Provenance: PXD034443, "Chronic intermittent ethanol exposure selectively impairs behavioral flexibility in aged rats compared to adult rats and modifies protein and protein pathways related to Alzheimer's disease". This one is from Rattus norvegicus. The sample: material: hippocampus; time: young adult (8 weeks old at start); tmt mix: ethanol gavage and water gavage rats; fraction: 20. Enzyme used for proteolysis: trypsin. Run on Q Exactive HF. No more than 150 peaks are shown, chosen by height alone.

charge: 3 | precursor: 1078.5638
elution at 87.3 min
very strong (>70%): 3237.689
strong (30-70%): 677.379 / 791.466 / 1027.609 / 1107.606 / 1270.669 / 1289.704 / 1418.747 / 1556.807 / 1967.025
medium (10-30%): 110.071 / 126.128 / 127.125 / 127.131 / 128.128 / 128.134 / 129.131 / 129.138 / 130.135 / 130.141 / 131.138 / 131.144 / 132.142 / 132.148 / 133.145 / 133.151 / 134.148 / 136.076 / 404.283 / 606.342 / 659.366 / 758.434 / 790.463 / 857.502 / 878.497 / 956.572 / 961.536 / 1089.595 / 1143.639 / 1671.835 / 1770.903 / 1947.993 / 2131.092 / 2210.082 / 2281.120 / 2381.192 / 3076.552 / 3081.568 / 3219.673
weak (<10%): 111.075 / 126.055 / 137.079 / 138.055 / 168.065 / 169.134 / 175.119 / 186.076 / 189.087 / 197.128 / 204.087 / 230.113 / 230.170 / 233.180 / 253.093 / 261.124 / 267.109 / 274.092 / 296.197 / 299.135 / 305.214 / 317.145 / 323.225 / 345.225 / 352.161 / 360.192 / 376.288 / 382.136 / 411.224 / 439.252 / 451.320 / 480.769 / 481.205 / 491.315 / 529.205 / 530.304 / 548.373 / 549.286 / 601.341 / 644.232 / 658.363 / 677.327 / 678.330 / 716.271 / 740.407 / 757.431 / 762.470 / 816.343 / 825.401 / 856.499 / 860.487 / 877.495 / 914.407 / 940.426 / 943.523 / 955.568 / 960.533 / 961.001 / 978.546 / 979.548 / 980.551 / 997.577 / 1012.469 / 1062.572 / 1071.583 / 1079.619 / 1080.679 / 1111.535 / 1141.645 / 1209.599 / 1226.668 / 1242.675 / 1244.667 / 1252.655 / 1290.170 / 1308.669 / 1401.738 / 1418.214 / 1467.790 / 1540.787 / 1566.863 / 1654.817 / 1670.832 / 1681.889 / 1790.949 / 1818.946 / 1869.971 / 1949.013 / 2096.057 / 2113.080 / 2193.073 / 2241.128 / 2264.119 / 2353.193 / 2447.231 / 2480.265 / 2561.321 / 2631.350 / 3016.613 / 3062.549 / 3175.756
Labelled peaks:
175.119: y1
345.225: y3
530.304: y6
601.341: y7
658.363: y8
757.431: y9
856.499: y10
955.568: y11
404.283: b1
491.315: b2
606.342: b3
677.379: b4
790.463: b5
877.495: b6
978.546: b7
740.407: y9-NH3
1947.993: y20-NH3
659.366: b4-H2O
960.533: b7-H2O
1308.669: b22-NH3++
376.288: a1
762.470: a5
296.197: internal PVV
299.135: internal STQ-H2O
317.145: internal STQ
352.161: internal VDH
360.192: internal YPV
382.136: internal DHE
411.224: internal PVVD
481.205: internal VDHE
529.205: internal DHEF
677.327: internal PVVDHE
110.071: imm(H)
136.076: imm(Y)
305.214: whole tag
126.128: reporter
127.125: reporter
127.131: reporter
128.128: reporter
128.134: reporter
129.131: reporter
129.138: reporter
130.135: reporter
130.141: reporter
131.138: reporter
131.144: reporter
132.142: reporter
132.148: reporter
133.145: reporter
133.151: reporter
134.148: reporter
111.075: imm(H) M+1
137.079: imm(Y) M+1
Plausible peptides:
1. (tmtpro)-VSDAISTQYPVVDHEFDAVVVGAGGAGLR: 95%
PTMs: a TMTpro tag on the N-terminus
Calculated monoisotopic mass: 3232.6689 Da
Share of listed intensity explained: 35%
From protein: Succinate dehydrogenase [ubiquinone] flavoprotein subunit, mitochondrial (Sdha, Q920L2)
Location: 39-67
Protein's organism: Rattus norvegicus
Order not shown by the fragments: Q8-A18, G24-A26, G27-L28